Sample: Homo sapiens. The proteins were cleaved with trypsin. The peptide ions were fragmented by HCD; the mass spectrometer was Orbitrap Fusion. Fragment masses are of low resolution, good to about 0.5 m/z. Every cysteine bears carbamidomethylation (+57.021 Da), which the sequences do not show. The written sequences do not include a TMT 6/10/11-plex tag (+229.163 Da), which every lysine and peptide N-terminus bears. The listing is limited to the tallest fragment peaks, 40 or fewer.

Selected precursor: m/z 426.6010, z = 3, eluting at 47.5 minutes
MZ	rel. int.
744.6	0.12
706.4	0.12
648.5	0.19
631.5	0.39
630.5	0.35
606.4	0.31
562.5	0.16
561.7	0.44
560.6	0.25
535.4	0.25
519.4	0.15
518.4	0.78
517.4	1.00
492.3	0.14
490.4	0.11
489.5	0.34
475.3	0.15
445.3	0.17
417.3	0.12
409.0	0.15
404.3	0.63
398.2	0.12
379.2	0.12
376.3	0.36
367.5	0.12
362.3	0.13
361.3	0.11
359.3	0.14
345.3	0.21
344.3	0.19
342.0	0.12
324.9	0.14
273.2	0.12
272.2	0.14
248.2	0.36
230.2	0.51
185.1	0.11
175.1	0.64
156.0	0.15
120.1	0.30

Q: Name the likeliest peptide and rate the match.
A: SSLLLGFRR
Assignment confidence: 0.95

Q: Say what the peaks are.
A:
517.4 → b3
175.1 → y1
404.3 → b2
376.3 → a2
630.5 → b4
489.5 → a3
120.1 → immonium F
535.4 → y4
648.5 → y5
324.9 → y5 2+

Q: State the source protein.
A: Leucine-rich PPR motif-containing protein, mitochondrial (LRPPRC, P42704), residues 542 to 550.

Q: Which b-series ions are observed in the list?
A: b2, b3 and b4.

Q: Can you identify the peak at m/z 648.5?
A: Peak m/z 648.5 -> y5: the last 5 residues (LGFRR), charge 1+.

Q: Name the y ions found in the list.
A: y1, y4 and y5.